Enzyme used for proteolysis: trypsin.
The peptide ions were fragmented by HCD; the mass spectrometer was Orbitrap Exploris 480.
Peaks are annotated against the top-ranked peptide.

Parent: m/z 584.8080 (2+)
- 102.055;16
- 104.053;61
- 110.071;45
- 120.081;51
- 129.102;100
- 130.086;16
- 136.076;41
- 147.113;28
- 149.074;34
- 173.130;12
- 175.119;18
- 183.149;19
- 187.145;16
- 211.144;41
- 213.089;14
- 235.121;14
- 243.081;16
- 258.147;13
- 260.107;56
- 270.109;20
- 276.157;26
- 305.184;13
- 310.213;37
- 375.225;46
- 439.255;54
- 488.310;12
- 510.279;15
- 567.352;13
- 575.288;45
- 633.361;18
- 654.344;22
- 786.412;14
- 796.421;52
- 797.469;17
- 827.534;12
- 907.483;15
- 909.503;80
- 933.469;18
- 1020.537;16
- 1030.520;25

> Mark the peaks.
147.113 = y1 +K; 305.184 = y3 +SA; 633.361 = y6 +NTL; 796.421 = y7 +Y; 909.503 = y8 +L; 260.107 = b2 +MQ; 129.102 = y1-H2O; 130.086 = y1-NH3; 1020.537 = y9-NH3; 510.279 = y9-H2O^2; 243.081 = b2-NH3; 104.053 = imm(M); 136.076 = imm(Y)

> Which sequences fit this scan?
MQLYNTLSAK
Probability correct: 99%

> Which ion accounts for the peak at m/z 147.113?
The ion at m/z 147.113 is y1, corresponding to the last residue (K), charge 1+.

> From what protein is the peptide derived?
tRNA uridine(34) hydroxylase (trhO, F0RHX9, Cellulophaga lytica), residues 1 to 10.

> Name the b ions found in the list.
b2.